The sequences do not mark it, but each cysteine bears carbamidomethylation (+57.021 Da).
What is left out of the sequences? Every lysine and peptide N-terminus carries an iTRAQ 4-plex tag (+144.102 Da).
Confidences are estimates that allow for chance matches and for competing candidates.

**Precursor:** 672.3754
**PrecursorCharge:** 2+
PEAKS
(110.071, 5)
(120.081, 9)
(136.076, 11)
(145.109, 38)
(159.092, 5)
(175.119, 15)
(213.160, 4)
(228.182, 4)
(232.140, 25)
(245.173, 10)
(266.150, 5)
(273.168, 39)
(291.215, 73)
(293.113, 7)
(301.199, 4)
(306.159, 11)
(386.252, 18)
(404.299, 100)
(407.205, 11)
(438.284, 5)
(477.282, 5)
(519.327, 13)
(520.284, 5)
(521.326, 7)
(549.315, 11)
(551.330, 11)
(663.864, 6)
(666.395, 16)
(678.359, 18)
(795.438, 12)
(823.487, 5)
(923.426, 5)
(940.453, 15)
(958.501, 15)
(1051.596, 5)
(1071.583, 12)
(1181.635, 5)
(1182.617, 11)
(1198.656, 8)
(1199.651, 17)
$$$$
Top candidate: QLYEFDIK - 99%
PTMs: only the fixed ones; Chemical formula: C58[13C]6H98N12[15N]2O17; Organism: Mus musculus; Observed mass: 1342.736 Da; Residues whose order the peaks leave open: none
Assigned peaks: imm(F) at 120.081; imm(Y) at 136.076; intact tag at 145.109; a1 at 245.173; b1 at 273.168; y1 at 291.215; internal-YE at 293.113; b2 at 386.252; y2 at 404.299; y3 at 519.327; a3 at 521.326; b3 at 549.315; precursor-NH3^2+ at 663.864; y4 at 666.395; b4 at 678.359; y5 at 795.438; b6-NH3 at 923.426; b6 at 940.453; y6 at 958.501; y7 at 1071.583

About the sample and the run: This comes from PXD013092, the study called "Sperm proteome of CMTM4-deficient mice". Organism of origin: Mus musculus. Sample conditions: material: sperm; itraq mix: Cmtm4 knockout and wild type. The protease here was trypsin. Instrument for these spectra: Q Exactive.